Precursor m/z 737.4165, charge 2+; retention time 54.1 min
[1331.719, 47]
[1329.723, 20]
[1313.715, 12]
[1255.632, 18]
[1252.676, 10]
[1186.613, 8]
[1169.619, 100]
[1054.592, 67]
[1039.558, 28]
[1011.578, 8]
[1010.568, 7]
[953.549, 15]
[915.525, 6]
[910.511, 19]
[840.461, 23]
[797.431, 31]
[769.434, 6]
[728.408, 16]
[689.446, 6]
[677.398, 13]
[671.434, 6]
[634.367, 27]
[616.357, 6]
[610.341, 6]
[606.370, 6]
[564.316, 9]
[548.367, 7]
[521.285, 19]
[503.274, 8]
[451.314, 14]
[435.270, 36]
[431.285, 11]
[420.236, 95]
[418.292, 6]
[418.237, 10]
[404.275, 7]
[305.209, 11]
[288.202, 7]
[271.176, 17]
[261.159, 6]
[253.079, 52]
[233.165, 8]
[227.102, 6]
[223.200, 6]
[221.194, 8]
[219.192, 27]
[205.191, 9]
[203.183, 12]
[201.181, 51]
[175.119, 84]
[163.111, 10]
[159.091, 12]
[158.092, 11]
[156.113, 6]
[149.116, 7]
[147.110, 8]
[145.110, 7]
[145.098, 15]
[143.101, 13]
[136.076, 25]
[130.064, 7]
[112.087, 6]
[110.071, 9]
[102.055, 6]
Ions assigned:
- y1 +R, 175.119
- y2 +L, 288.202
- y3 +F, 435.270
- y4 +E, 564.316
- y5 +L, 677.398
- y6 +Y, 840.461
- y7 +L, 953.549
- y8 +T, 1054.592
- b1 +(+304.21)-D, 420.236
- b2 +T, 521.285
- b3 +L, 634.367
- b4 +Y, 797.431
- b5 +L, 910.511
- b6 +E, 1039.558
- b7 +F, 1186.613
- y1-NH3, 158.092
- y2-NH3, 271.176
- y3-NH3, 418.237
- b2-H2O, 503.274
- b3-H2O, 616.357
- a3, 606.370
- a4, 769.434
- p-H2O++, 728.408
- FL-CO internal, 233.165
- FL internal, 261.159
- imm(E), 102.055
- imm(R-NH3), 112.087
- imm(Y), 136.076
- intact tag, 305.209
Putative peptide: (+304.21)-DTLYLEFLR (99%)
PTMs: an iTRAQ 8-plex tag on the N-terminus; Molecular formula: C62[13C]7H108N15[15N]O19; Theoretical neutral mass: 1472.8182 Da; Share of listed intensity explained: 53%; Protein match: Beta-galactosidase (C7M84_012111, A0A3R7PF85); Position in protein: 202-210; Species: Penaeus vannamei; Residues the ladder does not order: none

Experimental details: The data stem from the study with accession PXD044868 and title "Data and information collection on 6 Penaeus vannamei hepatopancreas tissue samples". The sample comes from Penaeus vannamei. Experimental condition: material: hepatopancreas; treatment: white spot syndrome virus infection; time: 12 h post infection. The protease used was trypsin. Data were collected on Q Exactive HF.